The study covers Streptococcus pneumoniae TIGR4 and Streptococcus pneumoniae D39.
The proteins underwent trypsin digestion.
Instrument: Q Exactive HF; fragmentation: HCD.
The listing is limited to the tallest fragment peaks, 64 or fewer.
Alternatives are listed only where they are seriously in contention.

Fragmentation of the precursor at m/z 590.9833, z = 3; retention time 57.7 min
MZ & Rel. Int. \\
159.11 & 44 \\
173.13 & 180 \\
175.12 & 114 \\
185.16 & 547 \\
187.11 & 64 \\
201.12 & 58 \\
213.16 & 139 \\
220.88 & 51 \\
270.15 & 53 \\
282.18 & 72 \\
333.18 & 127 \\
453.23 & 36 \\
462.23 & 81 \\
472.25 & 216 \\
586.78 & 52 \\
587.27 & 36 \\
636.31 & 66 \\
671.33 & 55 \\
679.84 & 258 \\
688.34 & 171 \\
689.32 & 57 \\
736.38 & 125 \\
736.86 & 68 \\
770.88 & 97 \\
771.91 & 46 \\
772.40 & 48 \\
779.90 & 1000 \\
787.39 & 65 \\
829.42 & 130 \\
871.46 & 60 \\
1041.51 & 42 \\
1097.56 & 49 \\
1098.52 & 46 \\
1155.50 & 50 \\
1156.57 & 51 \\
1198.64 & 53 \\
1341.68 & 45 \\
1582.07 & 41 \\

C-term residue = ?
R (arginine).

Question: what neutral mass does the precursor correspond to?
From (m/z − 1.00728) × 3 we get 1769.928 Da.

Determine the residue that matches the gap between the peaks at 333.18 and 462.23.
That is a gap of 129.05, so it matches glutamate (E) (residue mass 129.04).

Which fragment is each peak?
779.90  y14++
185.16  a2
679.84  y12++
472.25  y8++
173.13  internal SI-CO
688.34  y6
213.16  b2
829.42  y15++
333.18  y3
736.38  y13++
175.12  y1
770.88  y14-H2O++
462.23  y4
282.18  b3-H2O
636.31  y11++
787.39  y7
187.11  internal VS
201.12  internal SI
671.33  y12-NH3++
586.78  y10++
159.11  internal VS-CO
1041.51  y9-NH3

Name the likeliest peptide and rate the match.
IVSISVNDRVPEEASR, probability 99%

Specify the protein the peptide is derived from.
Capsular polysaccharide biosynthesis protein CpsC (cpsC, Q97SJ6, Streptococcus pneumoniae), residues 122 to 137.

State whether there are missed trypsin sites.
1; cleavage was missed after R9.

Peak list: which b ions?
b2.